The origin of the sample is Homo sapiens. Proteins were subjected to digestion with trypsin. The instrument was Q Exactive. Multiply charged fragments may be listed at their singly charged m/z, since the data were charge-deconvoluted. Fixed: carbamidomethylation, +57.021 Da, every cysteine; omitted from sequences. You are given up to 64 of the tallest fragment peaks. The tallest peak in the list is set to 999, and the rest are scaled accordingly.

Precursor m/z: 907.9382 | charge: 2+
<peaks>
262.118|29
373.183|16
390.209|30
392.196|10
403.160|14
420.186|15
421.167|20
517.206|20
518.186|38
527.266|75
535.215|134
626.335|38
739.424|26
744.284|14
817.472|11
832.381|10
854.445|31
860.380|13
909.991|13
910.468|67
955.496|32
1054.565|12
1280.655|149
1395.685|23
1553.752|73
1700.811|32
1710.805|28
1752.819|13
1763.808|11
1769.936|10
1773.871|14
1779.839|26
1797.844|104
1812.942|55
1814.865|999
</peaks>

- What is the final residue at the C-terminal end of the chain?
  Arginine, written R.

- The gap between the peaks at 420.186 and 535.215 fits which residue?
  A difference of 115.029 is observed; it matches aspartate (D), residue mass 115.027.

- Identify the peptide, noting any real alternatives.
  NFGTDPEVTDLVHNTR [99%]

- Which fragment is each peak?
  262.118 (b2), 373.183 (y3-NH3), 390.209 (y3), 403.160 (b4-NH3), 420.186 (b4), 517.206 (b5-H2O), 518.186 (b5-NH3), 527.266 (y4), 535.215 (b5), 626.335 (y5), 739.424 (y6), 744.284 (b7-NH3), 832.381 (a8), 854.445 (y7), 860.380 (b8), 955.496 (y8), 1054.565 (y9), 1280.655 (y11), 1395.685 (y12), 1553.752 (y14), 1700.811 (y15), 1814.865 (prec)

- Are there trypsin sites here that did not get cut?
  Zero.

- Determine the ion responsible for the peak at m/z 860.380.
  That's b8 at m/z 860.380, in other words the first 8 residues (NFGTDPEV), charge 1+.

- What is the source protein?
  Carboxypeptidase D (CPD, O75976), residues 584 to 599.

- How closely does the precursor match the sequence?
  The error is +1.3 ppm, given a calculated m/z of 907.9370.